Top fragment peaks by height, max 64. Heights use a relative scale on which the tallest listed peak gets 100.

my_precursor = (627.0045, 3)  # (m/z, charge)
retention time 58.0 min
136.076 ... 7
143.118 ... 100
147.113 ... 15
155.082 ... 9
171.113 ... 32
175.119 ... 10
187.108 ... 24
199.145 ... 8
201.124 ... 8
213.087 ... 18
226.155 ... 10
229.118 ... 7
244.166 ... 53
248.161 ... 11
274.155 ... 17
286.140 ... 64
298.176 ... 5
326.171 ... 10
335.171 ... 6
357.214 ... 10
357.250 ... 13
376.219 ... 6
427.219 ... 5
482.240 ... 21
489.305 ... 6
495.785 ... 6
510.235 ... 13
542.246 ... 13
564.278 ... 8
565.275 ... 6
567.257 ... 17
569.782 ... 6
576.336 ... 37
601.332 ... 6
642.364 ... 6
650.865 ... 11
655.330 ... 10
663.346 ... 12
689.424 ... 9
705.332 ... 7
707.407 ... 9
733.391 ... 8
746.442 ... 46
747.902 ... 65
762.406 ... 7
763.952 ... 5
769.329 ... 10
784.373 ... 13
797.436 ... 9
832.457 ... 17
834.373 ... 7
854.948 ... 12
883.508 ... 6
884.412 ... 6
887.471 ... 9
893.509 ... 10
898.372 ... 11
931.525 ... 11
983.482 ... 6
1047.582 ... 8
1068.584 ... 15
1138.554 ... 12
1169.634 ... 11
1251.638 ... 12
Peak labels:
  147.113 y1 +K
  244.166 y2 +P
  357.250 y3 +L
  733.391 y6 +NFD
  832.457 y7 +V
  931.525 y8 +V
  1068.584 y9 +H
  1169.634 y10 +T
  747.902 y13^2 +PDI
  797.436 y14^2 +V
  854.948 y15^2 +D
  171.113 b2 +GI
  286.140 b3 +D
  226.155 y2-H2O
  601.332 y5-H2O
  143.118 a2
  199.145 internal VV
  201.124 internal ID-CO
  213.087 internal PD
  229.118 internal ID
  326.171 internal PDI
  427.219 internal PDIT
  564.278 internal PDITH
  663.346 internal PDITHV
Potential peptides:
1. GIDVPDITHVVNFDLPK	almost certain
Chemical formula: C86H135N21O26
Theoretical neutral mass: 1877.9887 Da
Precursor mass error: +1.6 ppm
Intensity explained: 54%
Cleavages seen: 11 of 16
Order not fixed by the main ion series: G1-I2, P5-I7, N12-D14

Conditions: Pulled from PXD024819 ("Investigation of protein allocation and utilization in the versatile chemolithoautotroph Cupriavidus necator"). Source species: Cupriavidus necator H16. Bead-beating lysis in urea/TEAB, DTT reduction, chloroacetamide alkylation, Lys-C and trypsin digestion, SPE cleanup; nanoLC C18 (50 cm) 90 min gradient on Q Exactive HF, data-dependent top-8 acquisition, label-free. The sample: strain: H16 (DSM 428); genome: GCA_000009285.2; material: whole cells; setting: chemostat steady state; medium: minimal medium, ammonium limitation (fructose carbon source); dilution rate: 0.25 per hour. Peptides were produced with trypsin as the protease. Spectra were recorded on Q Exactive HF using HCD fragmentation.